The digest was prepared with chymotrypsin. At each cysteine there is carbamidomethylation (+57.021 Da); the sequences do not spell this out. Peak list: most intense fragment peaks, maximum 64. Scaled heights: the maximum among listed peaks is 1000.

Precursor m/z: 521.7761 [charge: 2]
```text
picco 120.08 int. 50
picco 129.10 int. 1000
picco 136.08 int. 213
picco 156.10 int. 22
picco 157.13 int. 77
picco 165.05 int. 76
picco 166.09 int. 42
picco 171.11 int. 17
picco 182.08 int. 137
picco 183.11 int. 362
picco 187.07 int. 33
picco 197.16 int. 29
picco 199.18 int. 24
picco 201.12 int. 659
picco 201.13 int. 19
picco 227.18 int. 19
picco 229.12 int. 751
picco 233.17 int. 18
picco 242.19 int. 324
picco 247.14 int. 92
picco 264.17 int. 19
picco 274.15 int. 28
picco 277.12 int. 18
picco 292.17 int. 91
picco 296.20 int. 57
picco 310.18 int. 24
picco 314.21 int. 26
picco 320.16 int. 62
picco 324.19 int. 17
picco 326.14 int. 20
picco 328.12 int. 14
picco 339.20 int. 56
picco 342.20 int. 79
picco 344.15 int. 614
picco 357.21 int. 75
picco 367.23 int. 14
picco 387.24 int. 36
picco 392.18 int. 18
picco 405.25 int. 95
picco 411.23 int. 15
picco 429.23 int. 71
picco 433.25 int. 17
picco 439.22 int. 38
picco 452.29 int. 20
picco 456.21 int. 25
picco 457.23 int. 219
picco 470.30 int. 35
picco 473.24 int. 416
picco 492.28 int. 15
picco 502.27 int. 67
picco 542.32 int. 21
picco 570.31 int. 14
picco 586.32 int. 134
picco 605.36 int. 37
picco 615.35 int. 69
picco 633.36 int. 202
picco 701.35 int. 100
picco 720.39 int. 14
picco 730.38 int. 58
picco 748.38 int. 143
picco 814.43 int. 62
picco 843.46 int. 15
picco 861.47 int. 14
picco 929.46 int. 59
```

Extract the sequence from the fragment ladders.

Precursor m/z 521.7761, charge 2+, neutral mass 1041.538 Da.

Reading the y ions from the C-terminus, with water plus a proton (19.018) as the start:
y1 182.08: +163.06 = Y
y3 473.24: +291.16 = a gap, perhaps K + Y
y4 586.32: +113.08 = L/I
y5 701.35: +115.03 = D
y6 814.43: +113.08 = L/I
y7 929.46: +115.03 = D
Delta (MH+ - last y): 113.08 = L/I

The b ions, taken from the N-terminus, build up from a proton (1.007):
b2 229.12: +228.11 = a gap, perhaps D + L/I, or E + V, or M + P
b3 342.20: +113.08 = L/I
b4 457.23: +115.03 = D
b5 570.31: +113.08 = L/I
b7 861.47: +291.16 = a gap, perhaps K + Y
(MH+ - H2O) less the final b ion: 163.06 = Y

From these steps alone: LDLDL<gap 291.16>Y. L stands for leucine or isoleucine, which have the same mass.

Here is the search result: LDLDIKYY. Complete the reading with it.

291.16 = KY (calculated 291.158)
The whole peptide comes to 1041.538 Da, against 1041.538 measured.

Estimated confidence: 0.99
Ions assigned:
mz,ion
229.12,b(2)
201.12,a(2)
344.15,internal DLD
473.24,y(3)
242.19,internal IK
457.23,b(4)
136.08,immonium Y
182.08,y(1)
586.32,y(4)
701.35,y(5)
405.25,internal IKY
292.17,internal KY
342.20,b(3)
357.21,internal DIK
429.23,a(4)
814.43,y(6)
929.46,y(7)
439.22,b(4)-18
470.30,internal LDIK
314.21,a(3)
456.21,y(3)-17
542.32,a(5)
264.17,internal KY-28
324.19,b(3)-18
843.46,b(7)-18
570.31,b(5)
861.47,b(7)